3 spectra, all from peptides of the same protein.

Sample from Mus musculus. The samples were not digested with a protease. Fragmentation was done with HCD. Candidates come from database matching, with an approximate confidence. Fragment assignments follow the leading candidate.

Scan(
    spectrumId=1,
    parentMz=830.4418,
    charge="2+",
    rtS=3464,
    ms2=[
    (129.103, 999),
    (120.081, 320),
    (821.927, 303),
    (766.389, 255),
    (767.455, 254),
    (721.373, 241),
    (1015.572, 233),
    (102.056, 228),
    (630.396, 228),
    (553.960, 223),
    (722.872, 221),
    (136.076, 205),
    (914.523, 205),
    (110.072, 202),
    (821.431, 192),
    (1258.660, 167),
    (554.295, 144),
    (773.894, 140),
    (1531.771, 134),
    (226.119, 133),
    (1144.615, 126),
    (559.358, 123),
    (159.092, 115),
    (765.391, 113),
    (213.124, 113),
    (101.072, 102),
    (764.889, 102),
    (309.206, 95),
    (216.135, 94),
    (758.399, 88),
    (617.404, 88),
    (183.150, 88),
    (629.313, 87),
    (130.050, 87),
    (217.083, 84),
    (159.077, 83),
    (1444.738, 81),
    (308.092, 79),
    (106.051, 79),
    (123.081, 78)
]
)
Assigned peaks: imm F (120.08) | parent-NH3 2+ (821.93) | y13 2+ (766.39) | y7 (767.46) | b12 2+ (721.37) | y9 (1015.57) | imm E (102.06) | y6 (630.40) | y12 2+ (722.87) | y8 (914.52) | imm H (110.07) | parent-H2O 2+ (821.43) | y11 (1258.66) | y13 (1531.77) | y10 (1144.62) | y5 (559.36) | imm W (159.09) | b13 2+ isotope (765.39) | b13 2+ (764.89) | b2 (216.14) | b10 2+ (629.31) | int AS (159.08) | y12 (1444.74)
Interpretation: KSWNETFHARLASL, probability 99%

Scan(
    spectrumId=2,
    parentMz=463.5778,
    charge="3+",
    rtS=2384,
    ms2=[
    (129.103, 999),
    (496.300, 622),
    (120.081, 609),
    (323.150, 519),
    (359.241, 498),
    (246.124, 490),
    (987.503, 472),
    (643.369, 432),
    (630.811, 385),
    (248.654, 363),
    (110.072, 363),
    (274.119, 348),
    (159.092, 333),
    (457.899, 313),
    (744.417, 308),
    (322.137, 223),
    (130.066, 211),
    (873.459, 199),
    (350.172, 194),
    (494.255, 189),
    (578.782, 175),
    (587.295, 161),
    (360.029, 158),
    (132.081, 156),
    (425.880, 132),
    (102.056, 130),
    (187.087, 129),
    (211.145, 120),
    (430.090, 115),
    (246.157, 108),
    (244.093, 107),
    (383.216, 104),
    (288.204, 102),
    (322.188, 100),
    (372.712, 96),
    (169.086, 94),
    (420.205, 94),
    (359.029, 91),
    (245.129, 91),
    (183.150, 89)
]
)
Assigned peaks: y4 (496.30) | imm F (120.08) | y3 (359.24) | int SW-CO (246.12) | y8 (987.50) | y5 (643.37) | y10 2+ (630.81) | y4 2+ (248.65) | imm H (110.07) | int SW (274.12) | imm W (159.09) | parent-NH3 3+ (457.90) | y6 (744.42) | y7 (873.46) | y8 2+ (494.26) | y9-NH3 2+ (578.78) | y9 2+ (587.30) | imm E (102.06) | int NE (244.09) | y2 (288.20) | y5 2+ (322.19) | y6 2+ (372.71)
Interpretation: KSWNETFHARL, probability 99%

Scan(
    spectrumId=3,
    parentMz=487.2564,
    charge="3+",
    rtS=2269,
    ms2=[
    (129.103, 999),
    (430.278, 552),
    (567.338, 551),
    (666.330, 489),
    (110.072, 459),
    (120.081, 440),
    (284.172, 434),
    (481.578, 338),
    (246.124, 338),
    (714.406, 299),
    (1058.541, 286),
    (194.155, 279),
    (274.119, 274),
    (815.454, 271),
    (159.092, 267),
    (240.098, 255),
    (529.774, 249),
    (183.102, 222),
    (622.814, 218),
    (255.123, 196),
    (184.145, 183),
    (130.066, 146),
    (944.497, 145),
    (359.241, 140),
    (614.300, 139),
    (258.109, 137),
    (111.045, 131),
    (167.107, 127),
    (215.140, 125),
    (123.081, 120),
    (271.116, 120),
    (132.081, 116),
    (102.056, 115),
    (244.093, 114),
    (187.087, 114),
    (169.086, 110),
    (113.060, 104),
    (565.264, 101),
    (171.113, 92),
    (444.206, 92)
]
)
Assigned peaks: y4 (430.28) | y5 (567.34) | y11 2+ (666.33) | imm H (110.07) | imm F (120.08) | y5 2+ (284.17) | parent-NH3 3+ (481.58) | int SW-CO (246.12) | y6 (714.41) | y9 (1058.54) | int SW (274.12) | y7 (815.45) | imm W (159.09) | y9 2+ (529.77) | y10 2+ (622.81) | y8 (944.50) | y3 (359.24) | y10-NH3 2+ (614.30) | imm E (102.06) | int NE (244.09)
Interpretation: KSWNETFHARLA, probability 99%

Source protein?
ATP synthase peripheral stalk subunit d, mitochondrial (Atp5pd, Q9DCX2).

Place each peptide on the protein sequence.
KSWNETFHARL (32-42), KSWNETFHARLA (32-43), KSWNETFHARLASL (32-45).

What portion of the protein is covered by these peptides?
Of the 161 residues in the protein, the peptides cover 14, or 9%.